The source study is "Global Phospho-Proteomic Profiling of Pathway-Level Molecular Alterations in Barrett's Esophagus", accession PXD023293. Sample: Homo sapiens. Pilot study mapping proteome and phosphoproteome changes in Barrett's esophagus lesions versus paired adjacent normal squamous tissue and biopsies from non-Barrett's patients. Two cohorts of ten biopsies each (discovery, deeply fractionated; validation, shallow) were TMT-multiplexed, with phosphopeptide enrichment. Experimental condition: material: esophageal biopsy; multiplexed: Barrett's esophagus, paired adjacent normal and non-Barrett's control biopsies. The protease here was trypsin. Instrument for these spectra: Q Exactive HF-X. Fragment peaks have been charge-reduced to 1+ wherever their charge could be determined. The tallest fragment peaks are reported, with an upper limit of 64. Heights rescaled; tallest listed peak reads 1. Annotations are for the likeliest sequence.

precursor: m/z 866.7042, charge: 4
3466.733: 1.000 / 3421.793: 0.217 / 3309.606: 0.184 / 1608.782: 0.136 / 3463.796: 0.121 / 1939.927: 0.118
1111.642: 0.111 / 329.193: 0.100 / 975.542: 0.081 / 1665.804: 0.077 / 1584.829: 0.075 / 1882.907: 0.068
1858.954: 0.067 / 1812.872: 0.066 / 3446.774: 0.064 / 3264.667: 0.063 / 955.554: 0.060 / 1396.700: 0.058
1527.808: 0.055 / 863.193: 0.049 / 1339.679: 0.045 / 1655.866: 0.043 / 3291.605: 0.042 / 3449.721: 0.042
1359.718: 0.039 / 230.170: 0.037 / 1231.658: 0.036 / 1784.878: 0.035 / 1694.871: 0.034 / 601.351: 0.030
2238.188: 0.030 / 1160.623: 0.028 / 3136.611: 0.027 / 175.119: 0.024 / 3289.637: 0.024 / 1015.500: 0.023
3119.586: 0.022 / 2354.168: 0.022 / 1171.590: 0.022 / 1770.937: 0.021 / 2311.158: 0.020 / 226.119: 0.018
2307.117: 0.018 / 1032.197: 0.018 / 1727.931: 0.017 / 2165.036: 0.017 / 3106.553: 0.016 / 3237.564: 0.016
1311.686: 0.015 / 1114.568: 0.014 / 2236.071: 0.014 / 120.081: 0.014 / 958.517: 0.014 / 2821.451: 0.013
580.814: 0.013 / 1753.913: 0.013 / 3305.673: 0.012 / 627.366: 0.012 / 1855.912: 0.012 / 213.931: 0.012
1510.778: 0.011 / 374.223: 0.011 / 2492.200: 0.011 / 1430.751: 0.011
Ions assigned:
975.542	y8
1527.808	y14
1359.718	y12
230.170	intact tag
175.119	y1
120.081	imm F
958.517	y8-NH3
1510.778	y14-NH3
Peptide: (+229.16)-EFSSQLAGQVNVEMDAAPGVDLTRVLAEMR with an M+1 precursor (35%) or something unlisted (65%)
Observed mass: 3462.788 Da (M+1 peak)